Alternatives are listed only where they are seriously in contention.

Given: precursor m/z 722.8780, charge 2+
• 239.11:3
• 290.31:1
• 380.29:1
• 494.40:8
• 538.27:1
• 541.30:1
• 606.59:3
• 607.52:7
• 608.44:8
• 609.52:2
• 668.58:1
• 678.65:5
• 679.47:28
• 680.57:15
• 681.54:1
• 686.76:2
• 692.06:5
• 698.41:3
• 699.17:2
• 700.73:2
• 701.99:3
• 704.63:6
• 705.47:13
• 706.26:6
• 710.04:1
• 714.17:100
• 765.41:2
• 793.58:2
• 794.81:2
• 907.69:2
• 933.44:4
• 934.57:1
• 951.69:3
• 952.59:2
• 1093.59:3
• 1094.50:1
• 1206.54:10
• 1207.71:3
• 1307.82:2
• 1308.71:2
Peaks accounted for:
m/z 239.11: b2
m/z 494.40: y5
m/z 714.17: precursor-H2O++
m/z 907.69: y9
m/z 933.44: b9-H2O
m/z 951.69: b9
m/z 952.59: b9 M+1
m/z 1093.59: y11
m/z 1094.50: y11 M+1
m/z 1206.54: y12
m/z 1207.71: y12 M+1
m/z 1307.82: y13
m/z 1308.71: y13 M+1
What it could be:
  HTLGENIADNGGLK[+6.0201] - 0.99
PTMs: a heavy SILAC label on K14
Elemental formula: C54[13C]6H99N19O22
Error: +0.1 ppm
Intensity explained: 54%
Bonds covered: 5 of 13
Source protein: Endothelin-converting enzyme 1 (Ece1, Q4PZA2)
Organism: Mus musculus
Observed mass: 1443.741 Da

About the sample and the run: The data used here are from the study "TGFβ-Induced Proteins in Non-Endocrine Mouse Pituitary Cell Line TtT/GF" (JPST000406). Biological source: Mus musculus. Recorded for this sample: strain: TtT/GF; material: cultured cells; silac mix: vehicle (light) and SB431542 TGFβ receptor I inhibitor (heavy); fraction: fraction 6. enzyme=trypsin. For these measurements the instrument was LTQ Orbitrap. Low-resolution MS/MS; allow 0.5 m/z on fragment masses.